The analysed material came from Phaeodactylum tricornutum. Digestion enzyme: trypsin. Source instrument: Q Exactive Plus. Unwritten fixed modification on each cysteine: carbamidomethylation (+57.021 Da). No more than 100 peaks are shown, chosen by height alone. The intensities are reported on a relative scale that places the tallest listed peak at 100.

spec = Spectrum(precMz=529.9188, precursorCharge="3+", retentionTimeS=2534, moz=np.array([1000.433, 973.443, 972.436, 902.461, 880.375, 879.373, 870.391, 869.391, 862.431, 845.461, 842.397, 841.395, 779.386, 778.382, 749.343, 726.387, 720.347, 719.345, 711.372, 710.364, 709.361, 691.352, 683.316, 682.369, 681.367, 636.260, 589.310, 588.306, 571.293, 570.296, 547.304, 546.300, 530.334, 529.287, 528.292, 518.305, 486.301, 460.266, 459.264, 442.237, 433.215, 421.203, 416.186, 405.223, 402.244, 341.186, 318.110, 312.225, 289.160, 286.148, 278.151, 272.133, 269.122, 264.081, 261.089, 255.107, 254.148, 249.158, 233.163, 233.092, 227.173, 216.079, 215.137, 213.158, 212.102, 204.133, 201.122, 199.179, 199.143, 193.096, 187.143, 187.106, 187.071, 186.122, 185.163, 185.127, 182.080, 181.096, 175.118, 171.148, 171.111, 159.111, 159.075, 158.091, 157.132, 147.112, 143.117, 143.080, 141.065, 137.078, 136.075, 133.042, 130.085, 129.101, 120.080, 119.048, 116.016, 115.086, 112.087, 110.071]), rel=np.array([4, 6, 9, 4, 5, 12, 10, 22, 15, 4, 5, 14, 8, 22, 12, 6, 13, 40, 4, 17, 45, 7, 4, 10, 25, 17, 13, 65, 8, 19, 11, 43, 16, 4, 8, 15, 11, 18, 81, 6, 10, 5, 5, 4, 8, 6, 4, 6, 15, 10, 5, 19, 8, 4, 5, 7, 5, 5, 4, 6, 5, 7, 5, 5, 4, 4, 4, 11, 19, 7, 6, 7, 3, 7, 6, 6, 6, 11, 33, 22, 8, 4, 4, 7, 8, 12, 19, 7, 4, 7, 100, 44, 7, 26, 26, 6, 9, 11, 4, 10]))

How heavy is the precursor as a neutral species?
1586.735 Da = 3 × (m/z − 1.00728).

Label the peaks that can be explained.
175.118 y1+, 289.160 y2+, 402.244 y3+, 459.264 y4+, 588.306 y5+, 719.345 y6+, 879.373 y7+, 286.148 b2+, 433.215 b3+, 546.300 b4+, 709.361 b5+, 869.391 b6+, 1000.433 b7+, 158.091 y1-NH3+, 272.133 y2-NH3+, 442.237 y4-NH3+, 570.296 y5-H2O+, 269.122 b2-NH3+, 416.186 b3-NH3+, 528.292 b4-H2O+, 691.352 b5-H2O+, 405.223 a3+, 518.305 a4+, 681.367 a5+, 841.395 a6+, 972.436 a7+, 143.117 internal GI-CO, 159.075 internal EG-CO, 171.111 internal GI, 187.071 internal EG, 233.092 internal ME-CO, 261.089 internal ME, 318.110 internal MEG, 112.087 immonium R-NH3, 120.080 immonium F, 133.042 immonium C(cam), 136.075 immonium Y, 137.078 immonium Y isotope, 460.266 y4+ isotope, 547.304 b4+ isotope, 589.310 y5+ isotope, 682.369 a5+ isotope, 710.364 b5+ isotope, 711.372 b5+ 2nd isotope, 720.347 y6+ isotope, 842.397 a6+ isotope, 870.391 b6+ isotope, 880.375 y7+ isotope, 973.443 a7+ isotope

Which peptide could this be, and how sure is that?
ERFLYCMEGINR
Confidence: confident

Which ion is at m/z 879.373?
Identity of m/z 879.373: y7+ - the last 7 residues (CMEGINR), charge 1+.

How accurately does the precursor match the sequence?
Theoretical m/z 529.9184; mass error +0.8 ppm.